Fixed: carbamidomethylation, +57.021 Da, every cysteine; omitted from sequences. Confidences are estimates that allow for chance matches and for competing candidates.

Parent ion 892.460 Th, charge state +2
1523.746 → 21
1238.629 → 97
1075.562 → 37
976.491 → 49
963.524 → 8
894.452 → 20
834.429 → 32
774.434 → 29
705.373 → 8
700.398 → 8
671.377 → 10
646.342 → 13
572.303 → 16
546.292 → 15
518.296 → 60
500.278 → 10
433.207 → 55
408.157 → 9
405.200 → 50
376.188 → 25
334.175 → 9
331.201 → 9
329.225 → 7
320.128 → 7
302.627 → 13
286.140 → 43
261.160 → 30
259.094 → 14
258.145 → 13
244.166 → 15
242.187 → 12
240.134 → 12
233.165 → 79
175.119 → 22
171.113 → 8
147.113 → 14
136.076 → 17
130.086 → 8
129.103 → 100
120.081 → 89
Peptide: FLDGIYVSDKGAIKEE
Confidence: high
Theoretical neutral mass: 1782.9040 Da | Share of listed intensity explained: 72% | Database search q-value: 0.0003 | Residues the ladder does not order: F1-L2, S8-D9, G11-I13, K14-E16
Fragment annotation:
mz,ion
120.081,F immonium
136.076,Y immonium
171.113,int(GI)
233.165,a2
240.134,int(KE-H2O)
242.187,int(IK)
258.145,int(KE)
259.094,y2-H2O
261.160,b2
286.140,int(LDG)
334.175,int(GIY)
376.188,b3
405.200,y3
433.207,b4
500.278,y4-H2O
518.296,a5
546.292,b5
646.342,y6
774.434,y7
976.491,y9
1075.562,y10
1238.629,y11
1523.746,y14

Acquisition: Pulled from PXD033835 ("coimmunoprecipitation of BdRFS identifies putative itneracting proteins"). Source organism: Brachypodium distachyon. Recorded for this sample: material: leaf; health: healthy; extract: co-immunoprecipitation eluate, in-gel trypsin digest. The proteins had been digested by trypsin. The peptides were measured on Q Exactive HF. Charge deconvolution was applied to those fragments whose charge was readable.